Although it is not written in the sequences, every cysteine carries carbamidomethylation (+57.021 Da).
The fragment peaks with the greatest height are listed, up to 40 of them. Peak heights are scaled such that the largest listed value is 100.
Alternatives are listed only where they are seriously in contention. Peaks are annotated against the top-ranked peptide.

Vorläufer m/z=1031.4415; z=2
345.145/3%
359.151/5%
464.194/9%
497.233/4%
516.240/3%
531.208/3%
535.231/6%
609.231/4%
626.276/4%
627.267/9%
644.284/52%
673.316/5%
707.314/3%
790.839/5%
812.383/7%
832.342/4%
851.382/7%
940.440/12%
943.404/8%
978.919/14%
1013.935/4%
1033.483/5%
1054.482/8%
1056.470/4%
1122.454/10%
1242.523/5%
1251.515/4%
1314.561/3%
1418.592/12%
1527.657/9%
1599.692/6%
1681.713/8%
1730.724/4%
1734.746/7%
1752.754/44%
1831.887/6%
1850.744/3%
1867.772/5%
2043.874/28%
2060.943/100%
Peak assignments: 464.194 (y5), 535.231 (y6), 707.314 (y8), 1122.454 (y12), 1418.592 (y15), 644.284 (b6), 812.383 (b8), 940.440 (b9), 1054.482 (b10), 1527.657 (b15), 345.145 (y4-H2O), 497.233 (b5-H2O), 626.276 (b6-H2O), 627.267 (b6-NH3), 1681.713 (b17-H2O), 1752.754 (b18-H2O), 1867.772 (b19-H2O)
Possible peptides:
#1 DQLSAEPAQNGEDATATADAS, 0.90
Modifications: none | Formula: C81H128N24O39 | Calculated monoisotopic mass: 2060.8771 Da | Precursor error: -4.2 ppm | Explained intensity: 46% | Bond coverage: 7 of 20 | Source protein: PWWP domain-containing protein (PDIGIT_LOCUS2100, A0A9W4U6I9) | Location: 68-88 | Species: Periconia digitata | Observed mass: 2060.868 Da | Specificity: one end was not made by the enzyme

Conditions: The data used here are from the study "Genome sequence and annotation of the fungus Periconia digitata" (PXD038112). The sample under study is from Periconia digitata. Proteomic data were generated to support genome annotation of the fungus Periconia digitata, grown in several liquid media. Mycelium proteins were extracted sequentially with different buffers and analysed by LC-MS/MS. Protein cleavage by trypsin. MS instrument: timsTOF Pro.